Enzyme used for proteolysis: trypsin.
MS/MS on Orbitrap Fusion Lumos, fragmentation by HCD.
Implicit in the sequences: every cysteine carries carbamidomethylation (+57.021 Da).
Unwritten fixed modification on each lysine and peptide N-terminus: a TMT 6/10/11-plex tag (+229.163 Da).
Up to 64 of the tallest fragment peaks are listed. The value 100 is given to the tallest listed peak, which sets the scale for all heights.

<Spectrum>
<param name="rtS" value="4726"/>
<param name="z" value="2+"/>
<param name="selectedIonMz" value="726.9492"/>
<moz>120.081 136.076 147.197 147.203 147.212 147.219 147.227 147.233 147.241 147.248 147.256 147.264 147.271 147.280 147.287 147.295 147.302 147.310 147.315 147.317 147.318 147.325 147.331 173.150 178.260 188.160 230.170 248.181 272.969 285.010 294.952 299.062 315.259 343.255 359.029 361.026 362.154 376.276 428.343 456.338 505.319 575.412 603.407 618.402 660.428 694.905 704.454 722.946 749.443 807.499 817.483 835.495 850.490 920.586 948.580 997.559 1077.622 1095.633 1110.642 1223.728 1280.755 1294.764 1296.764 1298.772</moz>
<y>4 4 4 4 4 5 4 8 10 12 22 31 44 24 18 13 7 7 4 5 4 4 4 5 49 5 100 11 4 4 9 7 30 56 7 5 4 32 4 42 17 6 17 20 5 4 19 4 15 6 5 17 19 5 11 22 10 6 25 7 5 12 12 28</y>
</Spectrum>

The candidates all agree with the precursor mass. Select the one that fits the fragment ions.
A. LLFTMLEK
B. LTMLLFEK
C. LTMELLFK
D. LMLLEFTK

Answer: A, LLFTMLEK.

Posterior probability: 99%
Peak annotations:
  120.081 F immonium
  230.170 whole tag
  315.259 a1
  343.255 b1
  376.276 y1
  428.343 a2
  456.338 b2
  505.319 y2
  575.412 a3
  603.407 b3
  618.402 y3
  704.454 b4
  749.443 y4
  807.499 a5
  817.483 b5-H2O
  835.495 b5
  850.490 y5
  920.586 a6
  948.580 b6
  997.559 y6
  1077.622 b7
  1110.642 y7